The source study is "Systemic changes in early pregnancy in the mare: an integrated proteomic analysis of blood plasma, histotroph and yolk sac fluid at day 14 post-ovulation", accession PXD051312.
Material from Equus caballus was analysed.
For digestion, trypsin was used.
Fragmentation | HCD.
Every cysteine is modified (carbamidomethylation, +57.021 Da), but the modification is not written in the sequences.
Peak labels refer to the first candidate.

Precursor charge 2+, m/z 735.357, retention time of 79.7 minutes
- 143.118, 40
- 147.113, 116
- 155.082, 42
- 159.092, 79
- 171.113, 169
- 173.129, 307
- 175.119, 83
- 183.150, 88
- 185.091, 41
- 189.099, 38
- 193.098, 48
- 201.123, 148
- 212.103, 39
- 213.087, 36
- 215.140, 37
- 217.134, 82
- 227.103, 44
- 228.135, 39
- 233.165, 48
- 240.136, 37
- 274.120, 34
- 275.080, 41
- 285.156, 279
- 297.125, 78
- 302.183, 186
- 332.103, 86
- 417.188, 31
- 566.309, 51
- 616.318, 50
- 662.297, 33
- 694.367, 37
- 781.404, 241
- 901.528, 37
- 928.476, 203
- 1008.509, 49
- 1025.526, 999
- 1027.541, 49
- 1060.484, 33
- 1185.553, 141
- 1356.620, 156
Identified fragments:
y2+ +FM: 297.125
y4+ +RL: 566.309
y5+ +Q: 694.367
y6+ +S: 781.404
y7+ +F: 928.476
y8+ +P: 1025.526
y9+ +C: 1185.553
y11+ +GN: 1356.620
b2+ +IG: 171.113
b3+ +N: 285.156
b9+: 1060.484
y8-NH3+: 1008.509
a2+: 143.118
int NC: 275.080
int GNC: 332.103
int PFSQR: 616.318
Peptide call: IGNCPFSQRLFM
Assignment confidence: 99%
Calculated monoisotopic mass: 1468.6955 Da
Measured neutral mass: 1468.699 Da
Termini: one end was not made by the enzyme